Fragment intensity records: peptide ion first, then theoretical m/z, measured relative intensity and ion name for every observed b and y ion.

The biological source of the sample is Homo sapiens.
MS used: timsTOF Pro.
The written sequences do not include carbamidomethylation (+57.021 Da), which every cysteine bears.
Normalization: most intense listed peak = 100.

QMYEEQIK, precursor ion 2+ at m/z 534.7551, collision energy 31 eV
388.255	28	y(3)
517.298	48	y(4)
646.341	54	y(5)
809.404	100	y(6)
940.444	43	y(7)

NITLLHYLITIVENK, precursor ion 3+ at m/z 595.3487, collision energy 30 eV
489.267	47	y(4)
602.351	65	y(5)
615.348	83	y(10) 2+
703.398	53	y(6)
728.432	40	y(12) 2+
778.956	100	y(13) 2+
816.483	36	y(7)
819.467	99	b(14) 2+
855.472	53	b(7)
929.567	99	y(8)
1229.689	38	y(10)

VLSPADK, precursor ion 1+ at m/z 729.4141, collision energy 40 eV
262.140	55	y(2)
333.177	41	y(3)
430.230	82	y(4)
517.262	46	y(5)
583.309	100	b(6)
630.346	54	y(6)

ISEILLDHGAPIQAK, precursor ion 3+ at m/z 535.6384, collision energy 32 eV
330.166	59	b(3)
443.250	56	b(4)
459.293	87	y(4)
525.285	81	b(10) 2+
525.291	52	y(10) 2+
556.345	43	y(5)
581.833	29	y(11) 2+
627.382	42	y(6)
638.375	59	y(12) 2+
684.404	100	y(7)
746.412	85	y(14) 2+
821.463	28	y(8)
921.504	61	b(8)
936.490	50	y(9)
1146.615	30	b(11)
1162.658	30	y(11)

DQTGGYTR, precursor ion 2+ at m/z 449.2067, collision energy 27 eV
244.093	100	b(2)
439.230	74	y(3)
496.251	60	y(4)
553.273	80	y(5)
654.321	72	y(6)

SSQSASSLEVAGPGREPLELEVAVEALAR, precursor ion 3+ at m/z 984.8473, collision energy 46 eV
390.162	50	b(4)
461.199	48	b(5)
559.320	84	y(5)
658.388	31	y(6)
729.425	41	y(7)
748.347	30	b(8)
876.486	41	y(16) 2+
877.390	16	b(9)
925.013	34	y(17) 2+
953.523	40	y(18) 2+
957.536	25	y(9)
989.042	51	y(19) 2+
1038.576	60	y(20) 2+
1047.495	30	b(11)
1070.620	26	y(10)
1103.097	49	y(21) 2+
1159.639	59	y(22) 2+
1199.663	58	y(11)
1203.155	51	y(23) 2+
1246.671	100	y(24) 2+
1282.190	51	y(25) 2+
1325.706	76	y(26) 2+
1538.842	46	y(14)

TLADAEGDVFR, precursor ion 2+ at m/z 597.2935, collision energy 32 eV
322.187	21	y(2)
401.203	24	b(4)
421.256	31	y(3)
536.283	24	y(4)
593.304	81	y(5)
601.283	2	b(6)
722.347	40	y(6)
793.384	78	y(7)
872.400	21	b(9)
908.411	53	y(8)
979.448	100	y(9)
1092.532	39	y(10)